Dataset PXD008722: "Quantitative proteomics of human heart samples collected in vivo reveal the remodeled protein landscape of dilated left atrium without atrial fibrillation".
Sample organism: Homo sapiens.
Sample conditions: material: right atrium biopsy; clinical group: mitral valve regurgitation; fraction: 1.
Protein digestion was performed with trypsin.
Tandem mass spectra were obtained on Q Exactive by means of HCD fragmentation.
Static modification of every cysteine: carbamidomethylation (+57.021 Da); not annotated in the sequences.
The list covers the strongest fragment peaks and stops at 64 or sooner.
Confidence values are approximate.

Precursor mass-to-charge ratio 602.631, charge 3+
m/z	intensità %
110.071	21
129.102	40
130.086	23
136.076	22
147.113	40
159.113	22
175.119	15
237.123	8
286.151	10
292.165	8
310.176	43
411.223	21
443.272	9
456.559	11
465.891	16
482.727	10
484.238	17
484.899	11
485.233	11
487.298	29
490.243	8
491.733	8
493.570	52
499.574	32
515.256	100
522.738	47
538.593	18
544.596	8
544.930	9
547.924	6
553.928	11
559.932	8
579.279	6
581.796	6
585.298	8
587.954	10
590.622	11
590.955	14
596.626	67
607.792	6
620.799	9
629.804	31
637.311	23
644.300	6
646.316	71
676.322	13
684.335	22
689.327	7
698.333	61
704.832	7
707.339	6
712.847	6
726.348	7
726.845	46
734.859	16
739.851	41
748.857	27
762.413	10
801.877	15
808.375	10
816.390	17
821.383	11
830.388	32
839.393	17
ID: SVGRDEREDITHTYK
Probability correct: 0.99
Alternative assignments: none
Modifications: none | Formula: C75H120N24O28 | Monoisotopic mass: 1804.8704 Da | Intensity explained: 61% | Taxon: Homo sapiens | Precursor neutral mass: 1804.871 Da
Fragment matches: 147.113: y1 +K, 310.176: y2 +Y, 411.223: y3 +T, 762.413: y6 +ITH, 581.796: y9^2 +RED, 646.316: y10^2 +E, 515.256: b5, 644.300: b6 +E, 522.738: b9^2 +RED, 579.279: b10^2 +I, 629.804: b11^2 +T, 698.333: b12^2 +H, 748.857: b13^2 +T, 830.388: b14^2 +Y, 129.102: y1-18, 130.086: y1-17, 292.165: y2-18, 637.311: y10-18^2, 801.877: y13-17^2, 620.799: b11-18^2, 689.327: b12-18^2, 739.851: b13-18^2, 821.383: b14-18^2, 159.113: a2, 596.626: p-18^3, 286.151: internal ER, 110.071: imm. H, 136.076: imm. Y